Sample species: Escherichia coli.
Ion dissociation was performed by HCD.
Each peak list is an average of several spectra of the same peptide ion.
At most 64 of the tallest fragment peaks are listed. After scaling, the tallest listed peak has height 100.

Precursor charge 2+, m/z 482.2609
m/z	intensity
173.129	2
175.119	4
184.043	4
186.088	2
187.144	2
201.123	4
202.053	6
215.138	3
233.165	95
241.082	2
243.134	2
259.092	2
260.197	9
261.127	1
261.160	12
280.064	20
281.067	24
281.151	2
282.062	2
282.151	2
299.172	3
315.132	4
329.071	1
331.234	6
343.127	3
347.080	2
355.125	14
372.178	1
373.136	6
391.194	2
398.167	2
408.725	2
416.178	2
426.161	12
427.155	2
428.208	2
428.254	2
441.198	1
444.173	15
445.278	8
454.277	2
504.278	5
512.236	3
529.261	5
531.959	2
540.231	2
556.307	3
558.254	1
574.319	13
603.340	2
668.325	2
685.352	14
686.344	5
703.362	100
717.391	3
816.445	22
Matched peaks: y2 at 260.197, y3 at 331.234, y4 at 445.278, y5 at 574.319, y6 at 703.362, y7 at 816.445, y7 2+ at 408.725, b2 at 261.160, y4-NH3 at 428.254, y5-H2O at 556.307, y6-H2O at 685.352, a2 at 233.165, internal NA at 186.088, internal IE-CO at 215.138, internal EE-H2O at 241.082, internal IE at 243.134, internal EE at 259.092, internal NAL at 299.172, internal ENA at 315.132, internal EEN-H2O at 355.125, internal IEE at 372.178, internal EEN at 373.136, internal ENAL at 428.208, internal EENA at 444.173, y6-H2O isotope at 686.344
Possible sequences:
1. FIEENALK (99%)
Modified residues: none
Chemical formula: C44H70N10O14
Intensity explained: 74%
Bonds covered: 6 of 7
Protein match: DNA gyrase subunit B (gyrB, P0AES6)